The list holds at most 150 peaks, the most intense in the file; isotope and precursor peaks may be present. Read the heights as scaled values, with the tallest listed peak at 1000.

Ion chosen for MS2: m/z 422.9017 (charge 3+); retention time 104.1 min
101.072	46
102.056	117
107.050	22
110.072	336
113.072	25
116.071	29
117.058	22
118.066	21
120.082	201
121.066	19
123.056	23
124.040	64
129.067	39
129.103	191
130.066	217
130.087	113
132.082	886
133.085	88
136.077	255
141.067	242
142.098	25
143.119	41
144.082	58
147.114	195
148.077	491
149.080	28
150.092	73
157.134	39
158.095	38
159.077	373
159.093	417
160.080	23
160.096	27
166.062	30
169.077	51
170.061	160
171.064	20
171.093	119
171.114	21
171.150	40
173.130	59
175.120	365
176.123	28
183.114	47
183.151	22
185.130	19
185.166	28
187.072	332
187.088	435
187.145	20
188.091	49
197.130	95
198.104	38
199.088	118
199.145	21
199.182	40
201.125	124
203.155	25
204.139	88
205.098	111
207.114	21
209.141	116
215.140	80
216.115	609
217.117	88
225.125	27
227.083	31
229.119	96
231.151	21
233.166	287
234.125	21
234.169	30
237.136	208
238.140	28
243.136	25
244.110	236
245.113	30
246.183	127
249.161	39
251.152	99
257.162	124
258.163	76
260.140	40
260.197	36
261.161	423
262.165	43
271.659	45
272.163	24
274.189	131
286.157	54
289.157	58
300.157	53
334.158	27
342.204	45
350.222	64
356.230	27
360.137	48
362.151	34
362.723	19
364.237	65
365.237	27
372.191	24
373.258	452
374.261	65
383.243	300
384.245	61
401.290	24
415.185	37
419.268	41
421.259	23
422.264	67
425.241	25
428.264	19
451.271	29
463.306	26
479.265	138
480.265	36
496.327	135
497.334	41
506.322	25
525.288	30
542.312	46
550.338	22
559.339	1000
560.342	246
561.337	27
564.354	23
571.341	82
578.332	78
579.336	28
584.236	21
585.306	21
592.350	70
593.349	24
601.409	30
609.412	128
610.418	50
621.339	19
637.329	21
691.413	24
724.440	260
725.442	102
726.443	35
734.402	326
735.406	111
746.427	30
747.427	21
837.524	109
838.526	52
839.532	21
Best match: GWGELDLIHVK (98%)
PTMs: none | Matched intensity: 28% | Cleavages seen: 8 of 10 | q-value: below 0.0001 | Protein match: Ribonuclease H (RNH1, Q5ABY8) | Taxon: Candida albicans | Order not fixed by the main ion series: G1-W2, G3-E4
Annotation: 147.114 is y1; 246.183 is y2; 383.243 is y3; 496.327 is y4; 609.412 is y5; 724.440 is y6; 362.723 is y6 2+; 837.524 is y7; 419.268 is y7 2+; 244.110 is b2; 129.103 is y1-H2O; 130.087 is y1-NH3; 216.115 is a2; 300.157 is int(GEL); 342.204 is int(LDL); 350.222 is int(IHV); 364.237 is int(LIH); 415.185 is int(GELD); 463.306 is int(LIHV); 479.265 is int(DLIH); 102.056 is E immonium; 110.072 is H immonium; 159.093 is W immonium; 160.096 is W immonium M+1; 217.117 is a2 M+1; 245.113 is b2 M+1; 384.245 is y3 M+1; 480.265 is int(DLIH) M+1; 497.334 is y4 M+1; 610.418 is y5 M+1; 725.442 is y6 M+1; 726.443 is y6 M+2; 838.526 is y7 M+1; 839.532 is y7 M+2

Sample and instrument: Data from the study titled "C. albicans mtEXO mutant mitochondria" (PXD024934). Sampled organism(s): Candida albicans. Conditions of this sample: material: isolated mitochondria; extract: FASP trypsin digest. The peptides come from proteins digested with trypsin. Instrument = LTQ Orbitrap Elite; fragmentation = HCD.